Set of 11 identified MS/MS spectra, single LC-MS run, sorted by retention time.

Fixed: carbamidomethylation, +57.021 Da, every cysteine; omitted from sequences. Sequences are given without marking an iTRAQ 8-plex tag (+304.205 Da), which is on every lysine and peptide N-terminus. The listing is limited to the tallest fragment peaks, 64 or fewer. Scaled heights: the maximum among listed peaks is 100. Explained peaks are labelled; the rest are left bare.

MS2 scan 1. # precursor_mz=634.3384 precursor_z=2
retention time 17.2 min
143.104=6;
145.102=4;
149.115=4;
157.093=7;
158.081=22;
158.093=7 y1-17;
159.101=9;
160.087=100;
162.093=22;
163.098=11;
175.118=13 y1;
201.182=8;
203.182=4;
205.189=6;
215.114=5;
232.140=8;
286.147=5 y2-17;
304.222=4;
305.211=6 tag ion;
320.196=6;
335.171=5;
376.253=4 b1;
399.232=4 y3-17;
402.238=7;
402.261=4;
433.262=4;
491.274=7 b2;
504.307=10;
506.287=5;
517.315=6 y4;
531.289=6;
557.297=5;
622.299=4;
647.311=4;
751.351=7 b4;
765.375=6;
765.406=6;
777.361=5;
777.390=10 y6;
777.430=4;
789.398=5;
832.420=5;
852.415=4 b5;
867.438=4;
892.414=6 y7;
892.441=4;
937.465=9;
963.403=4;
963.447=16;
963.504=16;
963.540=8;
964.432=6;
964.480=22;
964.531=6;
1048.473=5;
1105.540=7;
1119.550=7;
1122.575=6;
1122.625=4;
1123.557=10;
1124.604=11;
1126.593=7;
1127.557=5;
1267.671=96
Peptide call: ADMETLQR, 0.90

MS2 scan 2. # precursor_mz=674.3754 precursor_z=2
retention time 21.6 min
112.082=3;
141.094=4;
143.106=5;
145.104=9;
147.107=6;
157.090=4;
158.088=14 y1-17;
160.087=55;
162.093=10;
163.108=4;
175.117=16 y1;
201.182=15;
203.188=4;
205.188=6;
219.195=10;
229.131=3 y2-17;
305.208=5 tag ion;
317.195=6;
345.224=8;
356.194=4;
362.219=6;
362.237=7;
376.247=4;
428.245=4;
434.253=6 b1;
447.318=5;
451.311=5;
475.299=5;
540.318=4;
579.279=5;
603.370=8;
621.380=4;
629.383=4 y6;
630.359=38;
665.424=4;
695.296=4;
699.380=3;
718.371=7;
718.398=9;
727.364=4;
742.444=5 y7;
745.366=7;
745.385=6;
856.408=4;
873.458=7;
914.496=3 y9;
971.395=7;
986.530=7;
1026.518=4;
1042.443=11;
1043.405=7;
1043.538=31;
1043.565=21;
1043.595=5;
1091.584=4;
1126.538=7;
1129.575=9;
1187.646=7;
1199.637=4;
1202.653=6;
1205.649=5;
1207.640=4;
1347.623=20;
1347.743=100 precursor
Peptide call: EGDLLAAQAR, 0.90

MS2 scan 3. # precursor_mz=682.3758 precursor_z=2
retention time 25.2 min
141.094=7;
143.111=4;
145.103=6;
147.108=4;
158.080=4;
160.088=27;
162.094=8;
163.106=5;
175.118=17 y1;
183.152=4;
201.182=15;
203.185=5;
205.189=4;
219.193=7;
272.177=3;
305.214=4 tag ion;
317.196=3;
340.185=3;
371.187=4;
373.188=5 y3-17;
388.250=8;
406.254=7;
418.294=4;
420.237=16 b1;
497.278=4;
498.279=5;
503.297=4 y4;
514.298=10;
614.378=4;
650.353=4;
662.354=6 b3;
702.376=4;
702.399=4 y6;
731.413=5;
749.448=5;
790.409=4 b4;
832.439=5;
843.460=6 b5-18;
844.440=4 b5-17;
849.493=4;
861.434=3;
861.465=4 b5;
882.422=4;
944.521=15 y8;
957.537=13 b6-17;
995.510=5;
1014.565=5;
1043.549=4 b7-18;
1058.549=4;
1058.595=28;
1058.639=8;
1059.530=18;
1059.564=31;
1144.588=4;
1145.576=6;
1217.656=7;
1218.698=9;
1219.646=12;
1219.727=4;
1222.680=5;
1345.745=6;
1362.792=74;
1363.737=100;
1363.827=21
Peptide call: DLEQAISQR, 0.99

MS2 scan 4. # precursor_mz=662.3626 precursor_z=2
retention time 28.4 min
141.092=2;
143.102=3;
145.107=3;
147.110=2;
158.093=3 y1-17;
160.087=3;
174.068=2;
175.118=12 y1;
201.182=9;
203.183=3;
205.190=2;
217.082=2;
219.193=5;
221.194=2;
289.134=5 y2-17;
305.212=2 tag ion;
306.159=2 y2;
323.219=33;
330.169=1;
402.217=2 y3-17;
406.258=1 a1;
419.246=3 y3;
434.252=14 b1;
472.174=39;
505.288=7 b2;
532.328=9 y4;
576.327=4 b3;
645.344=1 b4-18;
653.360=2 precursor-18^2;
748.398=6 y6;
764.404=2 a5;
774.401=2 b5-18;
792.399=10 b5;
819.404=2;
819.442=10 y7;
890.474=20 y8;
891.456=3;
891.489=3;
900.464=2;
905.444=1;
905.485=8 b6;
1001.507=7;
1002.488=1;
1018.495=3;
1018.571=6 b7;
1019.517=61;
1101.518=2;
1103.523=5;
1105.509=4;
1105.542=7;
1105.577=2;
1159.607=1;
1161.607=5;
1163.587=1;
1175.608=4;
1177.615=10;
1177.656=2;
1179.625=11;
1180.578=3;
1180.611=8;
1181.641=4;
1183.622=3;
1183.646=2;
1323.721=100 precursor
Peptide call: EAASELLMR, 0.99

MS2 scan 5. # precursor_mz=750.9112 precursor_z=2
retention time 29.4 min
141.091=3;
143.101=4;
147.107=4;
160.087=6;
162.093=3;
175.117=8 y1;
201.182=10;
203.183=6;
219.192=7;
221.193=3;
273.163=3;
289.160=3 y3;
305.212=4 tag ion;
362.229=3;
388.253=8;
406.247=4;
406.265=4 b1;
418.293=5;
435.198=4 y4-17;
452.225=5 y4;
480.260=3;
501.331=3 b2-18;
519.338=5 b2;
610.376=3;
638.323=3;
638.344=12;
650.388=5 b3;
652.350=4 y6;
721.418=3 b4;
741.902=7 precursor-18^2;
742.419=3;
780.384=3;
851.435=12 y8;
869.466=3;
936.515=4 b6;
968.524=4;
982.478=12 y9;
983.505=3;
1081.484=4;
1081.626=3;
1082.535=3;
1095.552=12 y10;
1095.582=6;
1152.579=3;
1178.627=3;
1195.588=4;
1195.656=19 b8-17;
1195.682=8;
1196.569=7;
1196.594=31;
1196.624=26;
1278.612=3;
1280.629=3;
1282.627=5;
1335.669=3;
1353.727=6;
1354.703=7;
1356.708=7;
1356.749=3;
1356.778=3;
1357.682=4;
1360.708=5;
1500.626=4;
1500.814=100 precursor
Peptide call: TLMAQSIYGGR, 0.99

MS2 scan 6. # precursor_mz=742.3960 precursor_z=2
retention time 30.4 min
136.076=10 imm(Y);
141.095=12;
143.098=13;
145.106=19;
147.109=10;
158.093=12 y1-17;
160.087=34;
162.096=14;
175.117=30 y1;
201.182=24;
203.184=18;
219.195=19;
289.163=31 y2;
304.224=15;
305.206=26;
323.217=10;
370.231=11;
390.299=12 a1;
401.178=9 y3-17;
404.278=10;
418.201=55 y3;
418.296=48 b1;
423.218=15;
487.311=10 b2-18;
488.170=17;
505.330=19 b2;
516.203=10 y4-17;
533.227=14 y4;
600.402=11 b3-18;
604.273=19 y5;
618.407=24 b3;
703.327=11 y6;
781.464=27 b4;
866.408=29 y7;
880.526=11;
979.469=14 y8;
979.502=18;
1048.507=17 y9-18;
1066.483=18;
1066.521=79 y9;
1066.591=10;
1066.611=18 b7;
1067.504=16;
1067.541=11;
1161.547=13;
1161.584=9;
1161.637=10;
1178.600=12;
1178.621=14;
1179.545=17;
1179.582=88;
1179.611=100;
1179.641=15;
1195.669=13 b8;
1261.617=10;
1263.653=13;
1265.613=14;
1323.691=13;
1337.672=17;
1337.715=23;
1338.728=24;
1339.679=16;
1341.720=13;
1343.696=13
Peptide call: LSLYVADENR, 0.90

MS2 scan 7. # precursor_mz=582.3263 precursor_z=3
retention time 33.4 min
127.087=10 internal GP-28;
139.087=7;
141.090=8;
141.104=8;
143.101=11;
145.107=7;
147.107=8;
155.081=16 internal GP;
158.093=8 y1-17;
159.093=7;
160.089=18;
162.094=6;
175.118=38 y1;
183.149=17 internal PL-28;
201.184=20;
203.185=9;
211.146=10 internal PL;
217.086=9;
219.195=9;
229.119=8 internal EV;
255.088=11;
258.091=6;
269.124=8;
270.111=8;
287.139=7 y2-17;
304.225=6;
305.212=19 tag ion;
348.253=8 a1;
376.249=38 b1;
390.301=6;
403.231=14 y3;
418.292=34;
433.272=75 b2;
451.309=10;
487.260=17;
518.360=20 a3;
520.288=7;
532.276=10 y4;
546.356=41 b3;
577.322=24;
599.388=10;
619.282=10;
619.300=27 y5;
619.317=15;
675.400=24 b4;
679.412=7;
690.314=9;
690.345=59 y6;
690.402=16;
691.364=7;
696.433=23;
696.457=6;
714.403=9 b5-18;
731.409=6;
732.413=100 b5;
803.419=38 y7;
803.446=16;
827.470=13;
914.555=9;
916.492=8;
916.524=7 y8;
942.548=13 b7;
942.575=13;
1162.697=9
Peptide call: AGIEGPLLASEVER, 0.99

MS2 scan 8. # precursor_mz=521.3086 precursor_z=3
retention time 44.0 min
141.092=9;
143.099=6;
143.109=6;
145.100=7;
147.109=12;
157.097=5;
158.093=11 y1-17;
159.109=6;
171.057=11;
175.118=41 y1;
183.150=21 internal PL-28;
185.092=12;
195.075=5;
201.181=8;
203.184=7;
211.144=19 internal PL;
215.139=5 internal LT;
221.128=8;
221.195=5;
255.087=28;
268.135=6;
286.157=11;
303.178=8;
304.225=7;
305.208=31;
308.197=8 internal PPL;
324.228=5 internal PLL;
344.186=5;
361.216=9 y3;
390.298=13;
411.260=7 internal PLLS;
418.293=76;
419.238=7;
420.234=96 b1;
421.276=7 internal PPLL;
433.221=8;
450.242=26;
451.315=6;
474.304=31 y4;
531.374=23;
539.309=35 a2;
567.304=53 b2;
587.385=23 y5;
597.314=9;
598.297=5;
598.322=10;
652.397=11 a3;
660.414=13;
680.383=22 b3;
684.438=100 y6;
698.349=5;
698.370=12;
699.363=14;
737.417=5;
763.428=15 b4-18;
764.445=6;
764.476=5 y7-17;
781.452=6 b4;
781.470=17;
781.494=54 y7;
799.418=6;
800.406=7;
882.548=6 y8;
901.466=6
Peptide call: DFLTPPLLSVR, 0.99

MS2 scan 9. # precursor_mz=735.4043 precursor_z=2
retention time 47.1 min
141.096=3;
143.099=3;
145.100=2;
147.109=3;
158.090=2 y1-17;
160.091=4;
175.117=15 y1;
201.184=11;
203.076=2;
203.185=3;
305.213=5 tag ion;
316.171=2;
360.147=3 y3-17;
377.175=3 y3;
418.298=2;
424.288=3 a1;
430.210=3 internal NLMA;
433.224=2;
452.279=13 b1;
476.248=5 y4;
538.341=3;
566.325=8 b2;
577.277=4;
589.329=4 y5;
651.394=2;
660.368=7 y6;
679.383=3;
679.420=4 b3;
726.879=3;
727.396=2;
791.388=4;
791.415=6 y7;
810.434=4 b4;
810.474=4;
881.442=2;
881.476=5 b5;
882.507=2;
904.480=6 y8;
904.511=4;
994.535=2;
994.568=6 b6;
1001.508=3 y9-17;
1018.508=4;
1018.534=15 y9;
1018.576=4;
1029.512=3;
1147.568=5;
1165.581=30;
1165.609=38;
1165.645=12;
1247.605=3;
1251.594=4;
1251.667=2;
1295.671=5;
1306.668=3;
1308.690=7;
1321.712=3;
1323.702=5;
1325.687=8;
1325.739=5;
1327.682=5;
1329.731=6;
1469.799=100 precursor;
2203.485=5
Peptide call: FNLMAIVSDR, 0.99

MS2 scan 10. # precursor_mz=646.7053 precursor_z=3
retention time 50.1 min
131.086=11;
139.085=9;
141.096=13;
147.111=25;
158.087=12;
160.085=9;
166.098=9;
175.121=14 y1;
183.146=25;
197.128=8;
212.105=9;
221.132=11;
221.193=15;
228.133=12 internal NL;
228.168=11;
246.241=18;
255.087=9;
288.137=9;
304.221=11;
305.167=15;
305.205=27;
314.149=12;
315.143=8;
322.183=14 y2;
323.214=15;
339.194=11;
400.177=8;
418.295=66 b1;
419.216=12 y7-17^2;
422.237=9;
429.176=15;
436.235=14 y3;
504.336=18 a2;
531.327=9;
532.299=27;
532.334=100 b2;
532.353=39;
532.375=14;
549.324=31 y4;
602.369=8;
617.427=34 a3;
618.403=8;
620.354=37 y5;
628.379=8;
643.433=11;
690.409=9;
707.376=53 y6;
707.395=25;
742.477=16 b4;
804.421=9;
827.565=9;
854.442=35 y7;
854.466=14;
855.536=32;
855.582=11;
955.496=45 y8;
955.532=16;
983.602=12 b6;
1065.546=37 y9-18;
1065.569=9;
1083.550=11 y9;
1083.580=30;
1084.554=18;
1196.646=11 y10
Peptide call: INLPIQTFSALNFR, 0.99

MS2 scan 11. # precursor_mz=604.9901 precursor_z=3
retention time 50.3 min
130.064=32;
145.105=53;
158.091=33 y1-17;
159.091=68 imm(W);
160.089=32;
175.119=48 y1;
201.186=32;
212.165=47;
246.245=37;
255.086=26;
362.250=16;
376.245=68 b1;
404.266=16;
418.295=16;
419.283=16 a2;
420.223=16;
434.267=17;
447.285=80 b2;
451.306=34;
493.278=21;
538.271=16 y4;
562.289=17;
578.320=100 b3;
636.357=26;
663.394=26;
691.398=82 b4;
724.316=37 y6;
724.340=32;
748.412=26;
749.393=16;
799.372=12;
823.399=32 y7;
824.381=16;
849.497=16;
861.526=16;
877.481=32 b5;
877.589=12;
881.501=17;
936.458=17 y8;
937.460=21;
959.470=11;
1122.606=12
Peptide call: AAMIWIVGEYAER, 0.99

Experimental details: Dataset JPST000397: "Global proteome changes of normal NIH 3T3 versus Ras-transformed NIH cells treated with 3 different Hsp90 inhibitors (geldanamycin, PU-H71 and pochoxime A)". The sample material stems from Mus musculus. Sample details: material: cultured fibroblast cells; time: 24 h treatment; medium: DMEM with 10% fetal bovine serum; mixed in run: normal NIH-3T3 and Ras-transformed NIH-3T3 cells treated with vehicle (DMSO), geldanamycin, PU-H71 or pochoxime A. Digestion: trypsin. Spectra were acquired on TripleTOF 5600.